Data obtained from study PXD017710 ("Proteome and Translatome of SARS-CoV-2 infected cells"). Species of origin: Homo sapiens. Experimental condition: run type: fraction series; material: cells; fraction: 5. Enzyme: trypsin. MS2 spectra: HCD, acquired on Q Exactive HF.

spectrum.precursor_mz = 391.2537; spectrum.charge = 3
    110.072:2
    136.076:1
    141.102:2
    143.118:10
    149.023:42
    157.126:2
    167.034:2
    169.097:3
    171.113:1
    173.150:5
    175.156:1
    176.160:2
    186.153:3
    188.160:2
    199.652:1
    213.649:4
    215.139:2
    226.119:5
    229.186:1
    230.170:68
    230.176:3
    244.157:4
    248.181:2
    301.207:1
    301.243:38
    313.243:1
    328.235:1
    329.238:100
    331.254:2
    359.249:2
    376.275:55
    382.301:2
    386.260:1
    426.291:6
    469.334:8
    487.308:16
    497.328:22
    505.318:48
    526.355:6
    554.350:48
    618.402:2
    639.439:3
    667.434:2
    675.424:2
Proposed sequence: (+229.16)-VPAGLEK(+229.16)
Confidence: confident
PTMs: a TMT 6/10/11-plex tag on the N-terminus and a TMT 6/10/11-plex tag on K7 | Calculated monoisotopic mass: 1170.7378 Da | Precursor error: +1.2 ppm | Backbone bonds with an ion: 6 of 6 | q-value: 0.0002
Fragment matches:
    110.072:2 [n/a]
    136.076:1 [n/a]
    141.102:2 [int. PA-CO]
    143.118:10 [int. GL-CO]
    149.023:42 [n/a]
    157.126:2 [n/a]
    167.034:2 [n/a]
    169.097:3 [int. PA]
    171.113:1 [int. GL]
    173.150:5 [n/a]
    175.156:1 [n/a]
    176.160:2 [n/a]
    186.153:3 [n/a]
    188.160:2 [n/a]
    199.652:1 [n/a]
    213.649:4 [n/a]
    215.139:2 [n/a]
    226.119:5 [int. PAG]
    229.186:1 [n/a]
    230.170:68 [intact tag]
    230.176:3 [n/a]
    244.157:4 [y2-H2O²⁺]
    248.181:2 [n/a]
    301.207:1 [n/a]
    301.243:38 [a1]
    313.243:1 [n/a]
    328.235:1 [n/a]
    329.238:100 [b1]
    331.254:2 [n/a]
    359.249:2 [y1-NH3]
    376.275:55 [y1]
    382.301:2 [n/a]
    386.260:1 [n/a]
    426.291:6 [b2]
    469.334:8 [a3]
    487.308:16 [y2-H2O]
    497.328:22 [b3]
    505.318:48 [y2]
    526.355:6 [a4]
    554.350:48 [b4]
    618.402:2 [y3]
    639.439:3 [a5]
    667.434:2 [b5]
    675.424:2 [y4]